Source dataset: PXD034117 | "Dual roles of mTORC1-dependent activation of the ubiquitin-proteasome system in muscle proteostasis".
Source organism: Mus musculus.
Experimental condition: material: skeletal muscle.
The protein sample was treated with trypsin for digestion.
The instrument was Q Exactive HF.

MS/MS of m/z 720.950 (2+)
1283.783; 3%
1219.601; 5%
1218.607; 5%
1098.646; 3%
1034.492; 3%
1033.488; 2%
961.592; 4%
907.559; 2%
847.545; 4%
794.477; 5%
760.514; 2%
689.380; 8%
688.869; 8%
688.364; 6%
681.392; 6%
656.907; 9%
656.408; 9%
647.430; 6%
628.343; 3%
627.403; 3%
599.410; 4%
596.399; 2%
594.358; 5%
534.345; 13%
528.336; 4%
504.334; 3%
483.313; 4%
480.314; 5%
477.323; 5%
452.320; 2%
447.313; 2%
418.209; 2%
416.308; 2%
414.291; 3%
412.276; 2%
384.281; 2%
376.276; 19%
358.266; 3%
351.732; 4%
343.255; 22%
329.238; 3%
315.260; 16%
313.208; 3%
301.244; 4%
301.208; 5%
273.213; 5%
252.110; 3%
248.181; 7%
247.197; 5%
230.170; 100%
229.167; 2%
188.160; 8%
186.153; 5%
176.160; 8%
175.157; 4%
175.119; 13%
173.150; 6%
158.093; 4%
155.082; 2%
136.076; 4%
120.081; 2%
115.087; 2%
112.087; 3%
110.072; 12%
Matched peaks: [(376.28, "y1 +K[+229.1629]"), (477.32, "y2 +T"), (534.35, "y3 +G"), (647.43, "y4 +I"), (760.51, "y5 +L"), (847.55, "y6 +S"), (961.59, "y7 +N"), (1098.65, "y8 +H"), (343.26, "b1 +[+229.1629]-L"), (480.31, "b2 +H"), (594.36, "b3 +N"), (681.39, "b4 +S"), (794.48, "b5 +L"), (907.56, "b6 +I"), (358.27, "y1-H2O"), (315.26, "a1"), (452.32, "a2"), (110.07, "immonium H"), (230.17, "cleaved tag")]
Leading candidate: [+229.1629]-LHNSLIGTK[+229.1629]
How sure: very strong
Mods: a TMT 6/10/11-plex tag on the N-terminus and a TMT 6/10/11-plex tag on K9 | Theoretical neutral mass: 1439.8866 Da | Share of listed intensity explained: 54% | Cleavages seen: 8 of 8 | Species: Mus musculus | Stretches of unproven order: none